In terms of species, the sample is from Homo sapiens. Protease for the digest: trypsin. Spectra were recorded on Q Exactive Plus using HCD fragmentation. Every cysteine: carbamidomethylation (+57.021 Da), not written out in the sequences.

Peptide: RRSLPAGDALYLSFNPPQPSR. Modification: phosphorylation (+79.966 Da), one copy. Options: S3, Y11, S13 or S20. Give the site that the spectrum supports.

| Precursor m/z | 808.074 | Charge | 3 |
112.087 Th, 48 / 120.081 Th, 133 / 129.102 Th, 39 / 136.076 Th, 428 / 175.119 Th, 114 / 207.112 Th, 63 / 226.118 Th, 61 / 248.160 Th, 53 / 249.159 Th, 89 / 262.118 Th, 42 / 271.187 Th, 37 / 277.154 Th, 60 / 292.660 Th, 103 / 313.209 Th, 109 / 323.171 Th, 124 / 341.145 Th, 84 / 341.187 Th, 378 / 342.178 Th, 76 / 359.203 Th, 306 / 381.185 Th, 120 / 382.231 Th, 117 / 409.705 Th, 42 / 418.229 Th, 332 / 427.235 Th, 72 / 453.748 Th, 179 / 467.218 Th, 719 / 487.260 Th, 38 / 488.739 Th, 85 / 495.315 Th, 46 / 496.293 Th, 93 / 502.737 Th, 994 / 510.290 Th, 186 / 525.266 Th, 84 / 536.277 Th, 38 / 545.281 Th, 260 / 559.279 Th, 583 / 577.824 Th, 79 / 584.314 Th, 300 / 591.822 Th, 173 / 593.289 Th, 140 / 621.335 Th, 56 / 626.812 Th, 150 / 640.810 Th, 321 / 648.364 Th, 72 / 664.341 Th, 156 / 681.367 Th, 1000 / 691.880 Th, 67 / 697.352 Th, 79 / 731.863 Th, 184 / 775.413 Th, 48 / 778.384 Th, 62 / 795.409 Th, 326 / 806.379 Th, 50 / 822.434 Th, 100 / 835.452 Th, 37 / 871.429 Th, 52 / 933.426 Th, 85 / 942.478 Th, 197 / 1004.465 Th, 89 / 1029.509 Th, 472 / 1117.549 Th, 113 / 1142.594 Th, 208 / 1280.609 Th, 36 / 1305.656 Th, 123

The peptide is RRS[Phospho]LPAGDALYLSFNPPQPSR, with the modification on S3. The ions b8 2+ at 467.218, b9 2+ at 502.737 and b10 2+ at 559.279 fit S3 and not Y11. On the basis of b8 2+ at 467.218, b9 2+ at 502.737 and b10 2+ at 559.279, the site that fits is S3, not S13. What is seen for b8 2+ at 467.218, b9 2+ at 502.737 and y6 at 681.367 fits S3 and does not fit S20.

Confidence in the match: 99%
What each peak is: 112.087 -> immonium R-NH3 | 120.081 -> immonium F | 136.076 -> immonium Y | 175.119 -> y1 | 226.118 -> internal PQ | 248.160 -> b4-H3PO4 2+ | 249.159 -> internal LY-CO | 262.118 -> internal FN | 277.154 -> internal LY | 292.660 -> y5 2+ | 313.209 -> b2 | 323.171 -> internal PPQ | 341.145 -> internal PAGD | 341.187 -> y6 2+ | 342.178 -> y3-NH3 | 359.203 -> y3 | 382.231 -> b3-H3PO4 | 409.705 -> b7 2+ | 418.229 -> b8-H3PO4 2+ | 453.748 -> b9-H3PO4 2+ | 467.218 -> b8 2+ | 487.260 -> y4 | 495.315 -> b4-H3PO4 | 502.737 -> b9 2+ | 510.290 -> b10-H3PO4 2+ | 525.266 -> internal PAGDAL | 559.279 -> b10 2+ | 584.314 -> y5 | 591.822 -> b11-H3PO4 2+ | 593.289 -> b4 | 640.810 -> b11 2+ | 648.364 -> b12-H3PO4 2+ | 664.341 -> y6-NH3 | 681.367 -> y6 | 691.880 -> b13-H3PO4 2+ | 697.352 -> b12 2+ | 731.863 -> b13-H2O 2+ | 775.413 -> parent-H3PO4 3+ | 778.384 -> y7-NH3 | 795.409 -> y7 | 822.434 -> b15-H3PO4 2+ | 835.452 -> b8-H3PO4 | 871.429 -> b15 2+ | 933.426 -> b8 | 942.478 -> y8 | 1004.465 -> b9 | 1029.509 -> y9 | 1117.549 -> b10 | 1142.594 -> y10 | 1280.609 -> b11 | 1305.656 -> y11